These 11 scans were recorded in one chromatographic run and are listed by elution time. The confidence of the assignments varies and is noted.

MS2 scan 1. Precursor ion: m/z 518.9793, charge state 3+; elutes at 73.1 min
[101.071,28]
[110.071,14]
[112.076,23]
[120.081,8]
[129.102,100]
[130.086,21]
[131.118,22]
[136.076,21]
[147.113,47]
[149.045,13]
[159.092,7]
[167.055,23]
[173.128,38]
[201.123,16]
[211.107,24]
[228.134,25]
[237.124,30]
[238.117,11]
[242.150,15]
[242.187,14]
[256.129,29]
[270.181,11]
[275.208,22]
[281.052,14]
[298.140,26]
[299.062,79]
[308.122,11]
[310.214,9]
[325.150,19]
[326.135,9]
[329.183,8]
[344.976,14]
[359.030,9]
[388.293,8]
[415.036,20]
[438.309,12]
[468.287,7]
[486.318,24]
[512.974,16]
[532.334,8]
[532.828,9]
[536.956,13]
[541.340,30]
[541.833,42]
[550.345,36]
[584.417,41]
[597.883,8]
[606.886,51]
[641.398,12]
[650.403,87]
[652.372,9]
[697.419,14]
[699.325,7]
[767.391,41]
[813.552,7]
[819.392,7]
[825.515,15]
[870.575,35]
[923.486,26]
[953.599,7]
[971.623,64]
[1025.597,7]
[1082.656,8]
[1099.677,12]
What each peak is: 147.113 y1 | 275.208 y2 | 388.293 y3 | 584.417 y5 | 813.552 y7 | 870.575 y8 | 971.623 y9 | 486.318 y9++ | 1099.677 y10 | 550.345 y10++ | 606.886 y11++ | 650.403 y12++ | 256.129 b2 | 129.102 y1-H2O | 130.086 y1-NH3 | 1082.656 y10-NH3 | 541.340 y10-H2O++ | 541.833 y10-NH3++ | 597.883 y11-H2O++ | 641.398 y12-H2O++ | 238.117 b2-H2O | 325.150 b3-H2O | 326.135 b3-NH3 | 228.134 a2 | 512.974 prec-H2O+++ | 173.128 int. LS-CO | 201.123 int. LS | 242.150 int. LQ | 242.187 int. LK | 310.214 int. PVL | 329.183 int. SLQ | 438.309 int. KPVL | 101.071 Q immonium
First choice: (+27.99)-NLSLQTGTKPVLKK
Match probability: 75%
Other candidates: other, probability 25%

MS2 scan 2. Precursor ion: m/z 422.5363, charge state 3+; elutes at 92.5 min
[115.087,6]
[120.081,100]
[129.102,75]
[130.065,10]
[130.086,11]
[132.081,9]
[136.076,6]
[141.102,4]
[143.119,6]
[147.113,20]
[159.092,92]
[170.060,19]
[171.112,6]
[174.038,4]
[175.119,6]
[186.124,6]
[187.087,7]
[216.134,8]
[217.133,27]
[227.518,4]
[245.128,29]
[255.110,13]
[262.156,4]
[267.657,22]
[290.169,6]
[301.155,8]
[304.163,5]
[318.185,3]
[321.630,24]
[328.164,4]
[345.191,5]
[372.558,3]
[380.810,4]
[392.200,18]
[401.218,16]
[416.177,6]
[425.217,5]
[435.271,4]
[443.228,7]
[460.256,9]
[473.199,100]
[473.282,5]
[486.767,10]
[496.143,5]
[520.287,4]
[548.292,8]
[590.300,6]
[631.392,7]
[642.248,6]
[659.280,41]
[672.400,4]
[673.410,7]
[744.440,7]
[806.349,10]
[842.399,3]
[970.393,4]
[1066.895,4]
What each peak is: 147.113 y1 | 301.155 y3 | 416.177 y4 | 473.199 y5 | 659.280 y6 | 806.349 y7 | 216.134 b2 | 460.256 b4 | 304.163 b5++ | 129.102 y1-H2O | 130.086 y1-NH3 | 642.248 y6-NH3 | 321.630 y6-NH3++ | 443.228 b4-NH3 | 590.300 b5-NH3 | 217.133 int. PF-CO | 245.128 int. PF | 392.200 int. PFF | 120.081 F immonium | 159.092 W immonium
First choice: SKPFFWGDGD(-18.01)K
Match probability: 70%
Other candidates: SKPFFWGD(-18.01)GDK, probability 15%
Positional isomers that this scan does not fully resolve.
Protein: Cytochrome c oxidase subunit 13, mitochondrial (COX13, P32799)

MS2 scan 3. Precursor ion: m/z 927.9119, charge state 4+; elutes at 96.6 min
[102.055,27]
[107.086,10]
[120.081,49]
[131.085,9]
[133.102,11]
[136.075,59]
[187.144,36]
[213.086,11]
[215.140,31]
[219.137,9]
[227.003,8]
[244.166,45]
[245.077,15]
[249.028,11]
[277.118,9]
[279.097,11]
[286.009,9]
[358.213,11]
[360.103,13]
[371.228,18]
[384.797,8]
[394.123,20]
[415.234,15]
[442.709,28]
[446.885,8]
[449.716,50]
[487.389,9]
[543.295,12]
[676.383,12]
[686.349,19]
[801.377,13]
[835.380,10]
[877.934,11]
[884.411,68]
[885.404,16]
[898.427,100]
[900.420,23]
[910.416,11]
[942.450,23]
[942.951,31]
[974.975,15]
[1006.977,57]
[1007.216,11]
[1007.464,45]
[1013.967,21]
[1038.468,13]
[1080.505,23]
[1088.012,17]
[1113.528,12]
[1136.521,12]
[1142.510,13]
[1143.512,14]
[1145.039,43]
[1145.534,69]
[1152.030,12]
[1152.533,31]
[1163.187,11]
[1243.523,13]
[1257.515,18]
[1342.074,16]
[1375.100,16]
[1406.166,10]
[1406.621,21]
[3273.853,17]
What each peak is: 244.166 y2 | 358.213 y3 | 415.234 y4 | 543.295 y5 | 686.349 y6 | 801.377 y7 | 898.427 y8 | 449.716 y8++ | 1142.510 y10 | 1257.515 y11 | 215.140 b2 | 371.228 b4 | 877.934 b16++ | 942.450 b17++ | 1006.977 b18++ | 1080.505 b19++ | 1145.039 b20++ | 676.383 b7-H2O | 1136.521 b20-NH3++ | 187.144 a2 | 213.086 int. PD | 245.077 int. DE | 277.118 int. EF | 279.097 int. YD | 360.103 int. DDE | 394.123 int. YDD | 102.055 E immonium | 120.081 F immonium | 136.075 Y immonium | 942.951 b17++ isotope | 1143.512 y10 isotope | 1145.534 b20++ isotope
First choice: TLVGVSHTNEEVRNM(+15.99)AEEFEYDDEPDE(+14.02)QGNPK
Match probability: 85%
Other candidates: other, probability 15%
Mods: oxidation on M15 and methylation on E27; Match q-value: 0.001; Protein: Cytochrome c1, heme protein, mitochondrial (CYT1, P07143)

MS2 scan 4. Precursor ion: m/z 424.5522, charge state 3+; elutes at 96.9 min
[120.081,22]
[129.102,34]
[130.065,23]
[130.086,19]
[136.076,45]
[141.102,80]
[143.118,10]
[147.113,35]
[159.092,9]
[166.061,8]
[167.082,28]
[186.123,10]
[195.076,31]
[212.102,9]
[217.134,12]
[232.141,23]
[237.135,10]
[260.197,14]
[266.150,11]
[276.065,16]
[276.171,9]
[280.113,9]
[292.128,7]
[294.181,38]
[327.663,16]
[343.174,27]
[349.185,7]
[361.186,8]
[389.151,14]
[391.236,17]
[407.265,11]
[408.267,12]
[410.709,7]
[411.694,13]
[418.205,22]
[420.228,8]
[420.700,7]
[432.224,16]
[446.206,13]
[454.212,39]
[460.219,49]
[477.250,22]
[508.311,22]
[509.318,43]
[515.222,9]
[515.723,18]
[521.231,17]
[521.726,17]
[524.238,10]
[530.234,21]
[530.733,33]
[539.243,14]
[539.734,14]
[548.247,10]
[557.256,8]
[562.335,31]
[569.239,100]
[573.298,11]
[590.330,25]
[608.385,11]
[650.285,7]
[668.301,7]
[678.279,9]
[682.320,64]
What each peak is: 147.113 y1 | 294.181 y2 | 454.212 y3 | 569.239 y4 | 682.320 y5 | 349.185 b2 | 420.228 b3 | 477.250 b4 | 590.330 b5 | 129.102 y1-H2O | 130.086 y1-NH3 | 276.171 y2-H2O | 418.205 y7-NH3++ | 460.219 b4-NH3 | 573.298 b5-NH3 | 562.335 a5 | 292.128 int. YAG | 389.151 int. LDC(+57.02) | 120.081 F immonium | 136.076 Y immonium
First choice: K(+57.02)YAGILDC(+57.02)FK
Match probability: 60%
Other candidates: (+57.02)-KYAGILDC(+57.02)FK, probability 30%
Positional isomers that this scan does not fully resolve.
Protein: ADP,ATP carrier protein 2 (PET9, P18239)

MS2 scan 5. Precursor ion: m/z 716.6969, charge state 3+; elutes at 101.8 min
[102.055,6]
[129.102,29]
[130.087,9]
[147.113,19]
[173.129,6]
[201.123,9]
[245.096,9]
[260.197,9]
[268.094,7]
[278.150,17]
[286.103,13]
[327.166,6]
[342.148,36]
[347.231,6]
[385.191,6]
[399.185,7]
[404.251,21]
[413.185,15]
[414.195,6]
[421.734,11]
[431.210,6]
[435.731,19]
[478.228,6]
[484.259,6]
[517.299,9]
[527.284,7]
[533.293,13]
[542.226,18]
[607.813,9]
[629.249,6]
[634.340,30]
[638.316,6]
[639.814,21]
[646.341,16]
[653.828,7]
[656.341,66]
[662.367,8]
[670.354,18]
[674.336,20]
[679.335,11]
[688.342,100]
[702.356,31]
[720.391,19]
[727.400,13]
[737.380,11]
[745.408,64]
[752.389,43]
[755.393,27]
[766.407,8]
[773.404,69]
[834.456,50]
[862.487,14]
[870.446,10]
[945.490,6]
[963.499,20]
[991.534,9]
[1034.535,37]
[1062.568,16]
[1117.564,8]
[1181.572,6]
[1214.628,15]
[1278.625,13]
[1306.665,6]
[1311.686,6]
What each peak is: none made
First choice: none found

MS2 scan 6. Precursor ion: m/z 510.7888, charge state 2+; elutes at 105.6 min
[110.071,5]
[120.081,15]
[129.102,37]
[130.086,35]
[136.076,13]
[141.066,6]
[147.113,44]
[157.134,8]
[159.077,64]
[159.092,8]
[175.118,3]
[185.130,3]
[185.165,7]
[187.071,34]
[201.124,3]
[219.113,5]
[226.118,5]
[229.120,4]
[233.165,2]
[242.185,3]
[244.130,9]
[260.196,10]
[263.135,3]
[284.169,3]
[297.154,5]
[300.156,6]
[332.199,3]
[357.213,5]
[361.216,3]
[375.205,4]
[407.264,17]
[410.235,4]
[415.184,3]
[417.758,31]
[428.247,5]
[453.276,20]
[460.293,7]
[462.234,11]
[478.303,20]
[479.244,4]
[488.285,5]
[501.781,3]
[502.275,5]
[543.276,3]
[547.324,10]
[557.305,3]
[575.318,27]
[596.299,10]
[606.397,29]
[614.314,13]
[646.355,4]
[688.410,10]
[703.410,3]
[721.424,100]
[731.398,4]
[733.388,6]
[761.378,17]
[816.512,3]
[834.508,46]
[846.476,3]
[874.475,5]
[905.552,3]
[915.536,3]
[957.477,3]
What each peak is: 147.113 y1 | 260.196 y2 | 407.264 y3 | 478.303 y4 | 606.397 y5 | 721.424 y6 | 361.216 y6++ | 834.508 y7 | 417.758 y7++ | 905.552 y8 | 453.276 y8++ | 187.071 b2 | 300.156 b3 | 415.184 b4 | 543.276 b5 | 614.314 b6 | 761.378 b7 | 874.475 b8 | 129.102 y1-H2O | 130.086 y1-NH3 | 242.185 y2-H2O | 460.293 y4-H2O | 703.410 y6-H2O | 263.135 b5-H2O++ | 596.299 b6-H2O | 159.077 a2 | 733.388 a7 | 846.476 a8 | 501.781 prec-H2O++ | 502.275 prec-NH3++ | 157.134 int. AI-CO | 185.130 int. AI | 201.124 int. ID-CO | 219.113 int. AF | 229.120 int. ID | 244.130 int. DK | 332.199 int. AFL | 357.213 int. IDK | 428.247 int. AIDK | 462.234 int. DKAF | 120.081 F immonium
First choice: DAIDKAFLK
Match probability: 99%
Other candidates: none found
Mods: none; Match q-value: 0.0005; Specificity: one end was not made by the enzyme

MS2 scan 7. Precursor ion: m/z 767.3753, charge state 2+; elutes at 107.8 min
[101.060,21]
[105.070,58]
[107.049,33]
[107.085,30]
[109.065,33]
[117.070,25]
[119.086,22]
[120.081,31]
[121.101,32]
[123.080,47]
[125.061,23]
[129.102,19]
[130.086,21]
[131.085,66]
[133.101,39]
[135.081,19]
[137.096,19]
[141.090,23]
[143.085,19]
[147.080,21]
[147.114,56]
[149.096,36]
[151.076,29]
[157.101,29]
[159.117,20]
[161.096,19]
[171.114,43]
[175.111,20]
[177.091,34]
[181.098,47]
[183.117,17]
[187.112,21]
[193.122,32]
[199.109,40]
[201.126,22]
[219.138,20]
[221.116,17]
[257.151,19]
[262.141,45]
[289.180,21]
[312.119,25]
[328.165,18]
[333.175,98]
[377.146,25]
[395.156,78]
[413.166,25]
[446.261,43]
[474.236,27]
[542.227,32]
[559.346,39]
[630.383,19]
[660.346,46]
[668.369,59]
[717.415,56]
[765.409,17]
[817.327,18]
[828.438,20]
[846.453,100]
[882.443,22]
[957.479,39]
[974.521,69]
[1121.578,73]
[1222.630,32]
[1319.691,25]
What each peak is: 147.114 y1 | 262.141 y2 | 333.175 y3 | 446.261 y4 | 559.346 y5 | 630.383 y6 | 717.415 y7 | 846.453 y8 | 974.521 y9 | 1121.578 y10 | 1222.630 y11 | 1319.691 y12 | 660.346 y12++ | 312.119 b3 | 413.166 b4 | 817.327 b7 | 129.102 y1-H2O | 130.086 y1-NH3 | 828.438 y8-H2O | 957.479 y9-NH3 | 395.156 b4-H2O | 542.227 b5-H2O | 171.114 int. PT-CO | 181.098 int. PT-H2O | 199.109 int. PT | 474.236 int. PTFQ | 120.081 F immonium
First choice: (+27.99)-DAPTFQESALIADK
Match probability: 90%
Other candidates: none found
Mods: formylation on the N-terminus; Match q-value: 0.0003; Protein: ATP synthase subunit gamma, mitochondrial (ATP3, P38077)

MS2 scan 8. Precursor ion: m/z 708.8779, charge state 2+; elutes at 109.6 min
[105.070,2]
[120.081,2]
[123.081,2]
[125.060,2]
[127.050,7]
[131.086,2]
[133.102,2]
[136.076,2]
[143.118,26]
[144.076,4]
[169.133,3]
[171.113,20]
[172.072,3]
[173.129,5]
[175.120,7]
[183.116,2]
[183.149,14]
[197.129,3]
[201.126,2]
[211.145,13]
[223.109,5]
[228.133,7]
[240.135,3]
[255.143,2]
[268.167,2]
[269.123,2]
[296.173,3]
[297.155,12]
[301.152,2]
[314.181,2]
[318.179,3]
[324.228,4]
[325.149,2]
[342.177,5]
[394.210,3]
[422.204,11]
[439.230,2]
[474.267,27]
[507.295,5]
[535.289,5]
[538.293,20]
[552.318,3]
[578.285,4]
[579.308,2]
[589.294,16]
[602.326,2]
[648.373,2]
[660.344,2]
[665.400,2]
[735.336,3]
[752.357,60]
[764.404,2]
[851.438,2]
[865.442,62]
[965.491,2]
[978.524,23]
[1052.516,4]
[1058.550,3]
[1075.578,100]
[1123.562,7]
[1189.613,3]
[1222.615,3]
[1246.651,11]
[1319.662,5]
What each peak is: 175.120 y1 | 318.179 y2 | 474.267 y4 | 589.294 y5 | 752.357 y6 | 865.442 y7 | 978.524 y8 | 1075.578 y9 | 538.293 y9++ | 1189.613 y10 | 1246.651 y11 | 171.113 b2 | 228.133 b3 | 342.177 b4 | 439.230 b5 | 552.318 b6 | 665.400 b7 | 301.152 y2-NH3 | 735.336 y6-NH3 | 1058.550 y9-NH3 | 325.149 b4-NH3 | 422.204 b5-NH3 | 535.289 b6-NH3 | 648.373 b7-NH3 | 143.118 a2 | 314.181 a4 | 144.076 int. GN-CO | 172.072 int. GN | 183.149 int. PL-CO | 211.145 int. PL | 269.123 int. GNP | 324.228 int. PLL | 136.076 Y immonium
First choice: GLGNPLLYDGVE(+14.02)R
Match probability: 90%
Other candidates: none found
Mods: methylation on E12; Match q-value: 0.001; Protein: Cytochrome b-c1 complex subunit 2, mitochondrial (QCR2, P07257)

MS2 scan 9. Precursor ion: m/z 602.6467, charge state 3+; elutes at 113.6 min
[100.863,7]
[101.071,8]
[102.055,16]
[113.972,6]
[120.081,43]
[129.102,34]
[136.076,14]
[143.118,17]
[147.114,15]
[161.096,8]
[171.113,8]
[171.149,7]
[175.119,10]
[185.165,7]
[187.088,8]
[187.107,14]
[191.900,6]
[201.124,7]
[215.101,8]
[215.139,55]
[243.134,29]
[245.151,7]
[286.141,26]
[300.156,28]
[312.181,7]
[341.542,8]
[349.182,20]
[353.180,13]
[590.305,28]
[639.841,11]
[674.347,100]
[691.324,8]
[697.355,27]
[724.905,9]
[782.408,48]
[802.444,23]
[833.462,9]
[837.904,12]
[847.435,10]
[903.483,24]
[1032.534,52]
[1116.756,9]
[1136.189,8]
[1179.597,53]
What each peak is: none made
First choice: unidentified

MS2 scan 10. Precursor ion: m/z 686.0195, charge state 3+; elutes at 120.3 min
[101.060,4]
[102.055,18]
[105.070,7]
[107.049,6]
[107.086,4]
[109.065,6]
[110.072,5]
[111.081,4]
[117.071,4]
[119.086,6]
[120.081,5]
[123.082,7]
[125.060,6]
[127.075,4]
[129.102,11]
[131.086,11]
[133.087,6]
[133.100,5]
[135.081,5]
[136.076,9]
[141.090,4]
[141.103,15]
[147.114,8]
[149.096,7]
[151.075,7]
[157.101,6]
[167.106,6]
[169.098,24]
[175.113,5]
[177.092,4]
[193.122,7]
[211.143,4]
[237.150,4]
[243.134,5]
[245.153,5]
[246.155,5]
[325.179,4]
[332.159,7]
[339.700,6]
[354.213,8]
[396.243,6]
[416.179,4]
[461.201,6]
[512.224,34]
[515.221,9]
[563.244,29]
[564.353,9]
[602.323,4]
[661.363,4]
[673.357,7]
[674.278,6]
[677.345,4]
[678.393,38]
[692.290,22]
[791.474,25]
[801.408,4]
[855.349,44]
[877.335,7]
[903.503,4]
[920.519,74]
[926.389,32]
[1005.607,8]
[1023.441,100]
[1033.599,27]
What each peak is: 147.114 y1 | 416.179 y4 | 563.244 y5 | 692.290 y6 | 855.349 y7 | 926.389 y8 | 1023.441 y9 | 512.224 y9++ | 354.213 b4 | 564.353 b6 | 678.393 b7 | 339.700 b7++ | 791.474 b8 | 396.243 b8++ | 920.519 b9 | 1033.599 b10 | 129.102 y1-H2O | 674.278 y6-H2O | 169.098 b2-NH3 | 133.087 b3-H2O++ | 661.363 b7-NH3 | 903.503 b9-NH3 | 1005.607 a10 | 211.143 int. PL | 243.134 int. LE | 332.159 int. PAY | 461.201 int. PAYE | 102.055 E immonium | 120.081 F immonium | 136.076 Y immonium
First choice: KGPAPLNLEIPAYEFD(-18.01)GDK
Match probability: 45%
Other candidates: KGPAPLNLEIPAYEFDGD(-18.01)K, probability 45%
Positional isomers that this scan does not fully resolve.
Protein: Cytochrome b-c1 complex subunit Rieske, mitochondrial (RIP1, P08067)

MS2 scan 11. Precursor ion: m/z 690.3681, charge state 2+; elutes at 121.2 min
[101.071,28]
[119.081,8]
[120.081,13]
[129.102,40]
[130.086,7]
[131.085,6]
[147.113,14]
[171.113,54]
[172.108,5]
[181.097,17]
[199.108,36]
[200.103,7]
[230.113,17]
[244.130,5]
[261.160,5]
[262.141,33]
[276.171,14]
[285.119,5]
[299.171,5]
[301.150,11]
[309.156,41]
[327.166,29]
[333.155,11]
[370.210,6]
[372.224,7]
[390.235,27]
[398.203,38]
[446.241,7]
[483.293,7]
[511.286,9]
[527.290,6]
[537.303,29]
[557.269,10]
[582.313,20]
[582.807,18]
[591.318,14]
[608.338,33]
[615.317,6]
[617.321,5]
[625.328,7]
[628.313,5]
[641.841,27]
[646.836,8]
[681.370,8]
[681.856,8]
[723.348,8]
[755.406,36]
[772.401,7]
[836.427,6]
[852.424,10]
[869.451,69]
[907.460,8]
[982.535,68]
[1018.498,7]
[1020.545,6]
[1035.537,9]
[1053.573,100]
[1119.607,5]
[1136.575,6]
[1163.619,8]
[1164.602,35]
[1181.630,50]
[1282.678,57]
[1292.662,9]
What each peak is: 147.113 y1 | 262.141 y2 | 390.235 y3 | 537.303 y4 | 608.338 y5 | 755.406 y6 | 869.451 y7 | 982.535 y8 | 1053.573 y9 | 527.290 y9++ | 1181.630 y10 | 591.318 y10++ | 1282.678 y11 | 641.841 y11++ | 199.108 b2 | 327.166 b3 | 398.203 b4 | 511.286 b5 | 625.328 b6 | 772.401 b7 | 617.321 b11++ | 129.102 y1-H2O | 130.086 y1-NH3 | 244.130 y2-H2O | 372.224 y3-H2O | 852.424 y7-NH3 | 1163.619 y10-H2O | 1164.602 y10-NH3 | 582.313 y10-H2O++ | 582.807 y10-NH3++ | 181.097 b2-H2O | 309.156 b3-H2O | 171.113 a2 | 299.171 a3 | 370.210 a4 | 483.293 a5 | 681.370 prec-H2O++ | 681.856 prec-NH3++ | 172.108 int. QA-CO | 200.103 int. QA | 230.113 int. TQ | 276.171 int. FK | 301.150 int. TQA | 333.155 int. NFA | 446.241 int. ALNF | 101.071 Q immonium | 120.081 F immonium
First choice: PTQALNFAFKDK
Match probability: 99%
Other candidates: none found
Mods: none; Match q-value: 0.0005; Specificity: one end was not made by the enzyme

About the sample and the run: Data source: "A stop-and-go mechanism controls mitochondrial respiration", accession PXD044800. Sample from Saccharomyces cerevisiae. Mitochondria solubilised in digitonin for blue-native PAGE slices, or in Laemmli buffer for SDS-PAGE sections; in-gel tryptic digestion; nano-LC C18 reversed phase; Orbitrap Exploris 480, positive mode, data-dependent HCD MS/MS, label-free. Experimental condition: material: mitochondria. The proteins were cleaved with trypsin. The measurements were made on Orbitrap Exploris 480.